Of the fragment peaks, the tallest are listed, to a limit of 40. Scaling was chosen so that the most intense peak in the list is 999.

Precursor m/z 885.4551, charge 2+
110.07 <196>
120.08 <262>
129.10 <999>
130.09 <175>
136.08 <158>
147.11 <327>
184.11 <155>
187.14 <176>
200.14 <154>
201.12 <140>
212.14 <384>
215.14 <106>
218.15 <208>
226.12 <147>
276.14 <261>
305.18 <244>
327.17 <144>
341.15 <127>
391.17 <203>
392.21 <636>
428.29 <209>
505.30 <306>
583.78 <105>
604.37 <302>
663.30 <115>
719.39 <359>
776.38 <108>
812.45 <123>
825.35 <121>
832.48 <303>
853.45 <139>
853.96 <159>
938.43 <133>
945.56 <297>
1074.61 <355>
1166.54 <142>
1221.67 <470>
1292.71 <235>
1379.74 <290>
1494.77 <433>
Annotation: 120.08 [imm(F)], 129.10 [y1-H2O], 130.09 [y1-NH3], 147.11 [y1], 200.14 [y2-H2O], 201.12 [y2-NH3], 212.14 [b2-CH4SO], 218.15 [y2], 276.14 [b2], 305.18 [y3], 327.17 [b3-CH4SO], 391.17 [b3], 392.21 [y4], 505.30 [y5], 583.78 [b10^2], 604.37 [y6], 719.39 [y7], 825.35 [b7], 832.48 [y8], 853.45 [parent-CH4SO^2], 853.96 [parent-CH4SO^2 M+1], 938.43 [b8], 945.56 [y9], 1074.61 [y10], 1166.54 [b10], 1221.67 [y11], 1292.71 [y12], 1379.74 [y13], 1494.77 [y14]
Assignment: M[+15.9949]KDSAFELLDVISSAK
How sure: 99%
Cleavages seen: 14 of 15; Precursor neutral mass: 1768.896 Da; Order taken from the database: M1-K2

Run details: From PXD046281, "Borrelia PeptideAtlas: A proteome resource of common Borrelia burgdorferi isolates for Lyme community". Derived from Borreliella burgdorferi. Sample details: run type: fraction series; strain: B31-5A4; extract: total proteome, high pH reversed-phase fractionation; fraction: fraction 5.